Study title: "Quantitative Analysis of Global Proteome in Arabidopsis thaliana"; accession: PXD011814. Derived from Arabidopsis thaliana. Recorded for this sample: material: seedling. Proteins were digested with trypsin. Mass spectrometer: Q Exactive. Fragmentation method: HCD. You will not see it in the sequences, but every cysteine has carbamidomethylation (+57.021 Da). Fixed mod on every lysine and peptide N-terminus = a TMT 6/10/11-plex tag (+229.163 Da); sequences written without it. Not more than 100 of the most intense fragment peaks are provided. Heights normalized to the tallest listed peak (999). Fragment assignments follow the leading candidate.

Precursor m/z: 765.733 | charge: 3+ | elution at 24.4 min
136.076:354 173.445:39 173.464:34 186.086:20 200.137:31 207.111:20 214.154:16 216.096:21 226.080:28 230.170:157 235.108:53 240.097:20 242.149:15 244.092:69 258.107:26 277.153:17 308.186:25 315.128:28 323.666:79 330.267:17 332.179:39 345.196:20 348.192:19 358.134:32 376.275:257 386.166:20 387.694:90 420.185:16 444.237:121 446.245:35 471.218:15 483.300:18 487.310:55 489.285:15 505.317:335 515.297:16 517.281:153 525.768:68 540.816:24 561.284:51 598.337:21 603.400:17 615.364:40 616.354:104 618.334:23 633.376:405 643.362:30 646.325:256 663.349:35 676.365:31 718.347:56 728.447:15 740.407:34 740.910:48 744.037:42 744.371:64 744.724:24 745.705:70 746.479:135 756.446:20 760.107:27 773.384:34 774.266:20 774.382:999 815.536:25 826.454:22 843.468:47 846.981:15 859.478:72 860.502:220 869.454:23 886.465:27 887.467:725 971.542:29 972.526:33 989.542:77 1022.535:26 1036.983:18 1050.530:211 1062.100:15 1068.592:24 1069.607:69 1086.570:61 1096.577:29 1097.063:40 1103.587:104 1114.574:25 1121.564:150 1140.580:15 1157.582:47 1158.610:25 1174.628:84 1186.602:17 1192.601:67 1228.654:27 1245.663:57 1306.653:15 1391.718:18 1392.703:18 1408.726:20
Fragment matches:
mz,ion
136.076,immonium Y
186.086,int(AN)
207.111,int(YA-CO)
214.154,int(QI-CO)
216.096,int(NE-CO)
226.080,int(NE-H2O)
230.170,intact tag
235.108,int(YA)
240.097,int(EQ-H2O)
242.149,int(QI)
244.092,int(NE)
258.107,int(EQ)
277.153,int(IY)
308.186,y3-H2O(2+)
315.128,int(ANE)
345.196,b1
348.192,int(IYA)
358.134,int(NEN)
376.275,y1
386.166,int(AANE)
420.185,int(YAAN)
446.245,b2
471.218,int(NENL)
487.310,y2-H2O
489.285,a3
505.317,y2
517.281,b3
615.364,y3-H2O
616.354,y3-NH3
633.376,y3
646.325,b4
728.447,y4-H2O
774.382,b5
860.502,y5
869.454,b6-H2O
887.467,b6
971.542,y6-H2O
972.526,y6-NH3
989.542,y6
1022.535,a7
1050.530,b7
1086.570,y7-NH3
1103.587,y7
1121.564,b8
1174.628,y8
1192.601,b9
1245.663,y9
1306.653,b10
1408.726,y10
What it could be:
1. DTAEQIYAANENLQEK: confident
Mods: only the fixed ones
Formula: C93[13C]8H161N23[15N]2O35
Calculated monoisotopic mass: 2294.1796 Da
Matched intensity: 74%
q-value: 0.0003